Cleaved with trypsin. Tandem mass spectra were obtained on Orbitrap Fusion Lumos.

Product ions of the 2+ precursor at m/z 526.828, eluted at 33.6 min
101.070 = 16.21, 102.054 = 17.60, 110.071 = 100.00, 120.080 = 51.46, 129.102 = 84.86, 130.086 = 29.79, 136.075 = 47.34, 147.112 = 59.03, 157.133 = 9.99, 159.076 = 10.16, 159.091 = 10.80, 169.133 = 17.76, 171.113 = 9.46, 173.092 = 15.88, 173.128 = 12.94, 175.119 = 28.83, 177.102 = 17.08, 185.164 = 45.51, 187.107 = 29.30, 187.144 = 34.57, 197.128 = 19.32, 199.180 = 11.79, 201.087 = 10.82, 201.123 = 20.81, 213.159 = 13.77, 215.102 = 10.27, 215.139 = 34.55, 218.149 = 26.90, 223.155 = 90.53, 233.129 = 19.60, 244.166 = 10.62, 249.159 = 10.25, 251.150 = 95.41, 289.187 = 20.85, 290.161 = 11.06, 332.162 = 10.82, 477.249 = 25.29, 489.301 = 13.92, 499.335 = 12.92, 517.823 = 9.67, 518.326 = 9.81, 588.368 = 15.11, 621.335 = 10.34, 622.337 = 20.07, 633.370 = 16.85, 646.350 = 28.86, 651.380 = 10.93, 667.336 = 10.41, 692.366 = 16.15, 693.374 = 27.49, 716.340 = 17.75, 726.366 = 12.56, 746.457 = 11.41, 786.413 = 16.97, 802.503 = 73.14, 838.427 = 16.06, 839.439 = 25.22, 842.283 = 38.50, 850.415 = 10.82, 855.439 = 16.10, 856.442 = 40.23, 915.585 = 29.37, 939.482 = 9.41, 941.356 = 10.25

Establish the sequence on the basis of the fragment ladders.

The uncharged mass of the precursor at m/z 526.828 (2+) is 1051.641 Da.

y ions read from the C-terminal end; the starting point is water plus a proton (19.018):
y1 147.112: +128.094 = K
y2 218.149: +71.037 = A
y3 289.187: +71.038 = A
y5 489.301: +200.114 = a gap (could be L/I + S, or T + V, in either order)
y6 588.368: +99.067 = V
y8 802.503: +214.135 = a gap (could be L/I + T, in either order)
y9 915.585: +113.082 = L/I
The last y ion falls 137.06 short of MH+, which corresponds to H

We read the b series from the N-terminus, starting from a proton (1.007):
b2 251.150: +250.143 = a gap (could be H + L/I, in either order)
b(n) 651.380: +400.230 = a gap (residues unknown)

b 651.380 plus y 489.301 differs from the neutral mass plus two protons by 87.03 = S
b 651.380 plus y 289.187 differs from the neutral mass plus two protons by 113.09 = L/I

From these steps alone: HL<gap 214.135>VSLAAK. L = Leu or Ile.

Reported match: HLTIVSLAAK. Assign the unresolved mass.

TI weighs 214.132, for the gap of 214.135.
Total: 1051.639 Da calculated, 1051.641 Da from the precursor.

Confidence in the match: 99%
Matched peaks:
* 110.071 = imm H
* 251.150 = b2
* 223.155 = a2
* 129.102 = y1-H2O
* 802.503 = y8
* 147.112 = y1
* 130.086 = y1-NH3
* 915.585 = y9
* 218.149 = y2
* 289.187 = y3
* 201.123 = y2-NH3
* 633.370 = b6-H2O
* 588.368 = y6
* 489.301 = y5
* 746.457 = b7-H2O
* 651.380 = b6
* 518.326 = parent-H2O 2+ M+1
* 517.823 = parent-H2O 2+